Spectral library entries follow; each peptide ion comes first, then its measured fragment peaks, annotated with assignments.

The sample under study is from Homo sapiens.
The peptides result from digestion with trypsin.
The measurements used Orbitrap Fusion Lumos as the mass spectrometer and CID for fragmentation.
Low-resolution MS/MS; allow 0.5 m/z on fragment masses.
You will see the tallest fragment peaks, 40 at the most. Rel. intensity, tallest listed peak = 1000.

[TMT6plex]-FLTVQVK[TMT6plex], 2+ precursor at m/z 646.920
230.2: 430
349.3: 200 [a1]
376.2: 527 [y1]
377.2: 594 [b1]
464.2: 143
475.3: 384 [y2]
490.3: 414 [b2]
546.3: 101
563.3: 246 [a3]
591.4: 414 [b3]
603.4: 586 [y3]
617.3: 210
624.8: 232
626.0: 134
629.8: 104
631.9: 101
638.2: 1000 [precursor-H2O^2]
672.4: 117 [b4-H2O]
676.4: 241
690.4: 262 [b4]
702.4: 312 [y4]
730.3: 224
747.4: 201
803.5: 662 [y5]
804.8: 117
818.5: 392 [b5]
829.5: 117
834.4: 105
891.8: 239
916.6: 770 [y6]
917.7: 482 [y6 13C]
987.5: 137
1004.6: 113
1063.9: 397
1118.7: 147
1134.6: 402
1135.6: 566
1136.6: 569
1137.6: 361
1138.9: 202
How sure: near certain